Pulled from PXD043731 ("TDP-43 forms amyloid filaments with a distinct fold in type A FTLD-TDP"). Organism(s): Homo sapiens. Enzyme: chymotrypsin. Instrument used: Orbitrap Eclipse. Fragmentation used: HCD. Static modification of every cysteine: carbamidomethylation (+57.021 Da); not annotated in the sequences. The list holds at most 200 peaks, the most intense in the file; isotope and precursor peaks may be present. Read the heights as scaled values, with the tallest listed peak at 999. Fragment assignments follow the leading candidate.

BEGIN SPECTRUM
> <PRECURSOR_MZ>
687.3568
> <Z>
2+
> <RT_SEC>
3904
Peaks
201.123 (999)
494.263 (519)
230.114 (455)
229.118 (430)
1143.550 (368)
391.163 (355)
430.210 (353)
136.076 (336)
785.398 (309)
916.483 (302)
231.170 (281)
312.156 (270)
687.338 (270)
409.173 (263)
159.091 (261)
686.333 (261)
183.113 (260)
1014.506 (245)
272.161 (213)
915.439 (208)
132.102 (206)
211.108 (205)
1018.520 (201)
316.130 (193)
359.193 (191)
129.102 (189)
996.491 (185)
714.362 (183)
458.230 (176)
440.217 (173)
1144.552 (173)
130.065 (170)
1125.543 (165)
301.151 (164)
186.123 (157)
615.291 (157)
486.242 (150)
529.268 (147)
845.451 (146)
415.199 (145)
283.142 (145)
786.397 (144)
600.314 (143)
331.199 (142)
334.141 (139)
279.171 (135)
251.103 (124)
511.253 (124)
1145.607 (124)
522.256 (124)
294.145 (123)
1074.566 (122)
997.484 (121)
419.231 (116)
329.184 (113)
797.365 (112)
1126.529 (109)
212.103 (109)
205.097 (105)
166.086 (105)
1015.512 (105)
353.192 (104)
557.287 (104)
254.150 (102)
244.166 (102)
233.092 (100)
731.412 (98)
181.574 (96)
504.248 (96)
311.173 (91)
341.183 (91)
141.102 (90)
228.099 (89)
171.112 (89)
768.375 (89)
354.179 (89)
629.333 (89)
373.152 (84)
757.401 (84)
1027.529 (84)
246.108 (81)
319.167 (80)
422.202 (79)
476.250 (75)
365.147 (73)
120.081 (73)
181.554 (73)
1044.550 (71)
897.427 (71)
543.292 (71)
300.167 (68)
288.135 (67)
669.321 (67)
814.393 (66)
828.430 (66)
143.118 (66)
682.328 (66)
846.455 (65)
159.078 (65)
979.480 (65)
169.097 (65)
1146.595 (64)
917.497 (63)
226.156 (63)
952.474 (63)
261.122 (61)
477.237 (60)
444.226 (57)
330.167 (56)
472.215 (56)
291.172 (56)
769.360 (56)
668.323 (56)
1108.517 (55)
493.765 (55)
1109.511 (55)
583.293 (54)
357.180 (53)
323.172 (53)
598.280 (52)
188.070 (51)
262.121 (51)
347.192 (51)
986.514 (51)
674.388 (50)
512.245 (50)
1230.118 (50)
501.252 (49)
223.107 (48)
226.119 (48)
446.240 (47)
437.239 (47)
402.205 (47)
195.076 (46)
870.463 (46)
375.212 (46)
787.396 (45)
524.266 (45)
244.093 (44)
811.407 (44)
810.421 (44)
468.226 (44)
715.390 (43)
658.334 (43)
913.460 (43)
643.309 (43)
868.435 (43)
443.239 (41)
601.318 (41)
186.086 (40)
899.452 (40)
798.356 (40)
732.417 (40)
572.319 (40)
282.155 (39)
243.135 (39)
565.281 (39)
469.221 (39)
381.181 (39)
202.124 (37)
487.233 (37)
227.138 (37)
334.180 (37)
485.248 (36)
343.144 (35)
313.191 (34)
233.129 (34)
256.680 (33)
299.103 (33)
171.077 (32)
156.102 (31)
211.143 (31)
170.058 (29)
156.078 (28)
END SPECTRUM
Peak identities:
m/z 132.102: y1
m/z 231.170: y2
m/z 674.388: y5
m/z 731.412: y6
m/z 845.451: y7
m/z 916.483: y8
m/z 1044.550: y9
m/z 1145.607: y10
m/z 229.118: b2
m/z 330.167: b3
m/z 458.230: b4
m/z 529.268: b5
m/z 643.309: b6
m/z 828.430: b8
m/z 1014.506: b9
m/z 1143.550: b10
m/z 899.452: y8-NH3
m/z 1027.529: y9-NH3
m/z 211.108: b2-H2O
m/z 312.156: b3-H2O
m/z 440.217: b4-H2O
m/z 511.253: b5-H2O
m/z 512.245: b5-NH3
m/z 682.328: b7-H2O
m/z 810.421: b8-H2O
m/z 811.407: b8-NH3
m/z 996.491: b9-H2O
m/z 1125.543: b10-H2O
m/z 1126.529: b10-NH3
m/z 201.123: a2
m/z 986.514: a9
m/z 283.142: int TQA-H2O
m/z 300.167: int NGK
m/z 301.151: int TQA
m/z 311.173: int VTQ-H2O
m/z 329.184: int VTQ
m/z 415.199: int WEV
m/z 444.226: int KWE
m/z 501.252: int GKWE
m/z 543.292: int KWEV
m/z 159.091: imm. W
m/z 202.124: a2 13C
m/z 732.417: y6 13C
m/z 846.455: y7 13C
m/z 1015.512: b9 13C
m/z 1144.552: b10 13C
Interpretation: EVTQANGKWEVL - 0.99
Mass error: +0.3 ppm
Cleavages seen: 10 of 11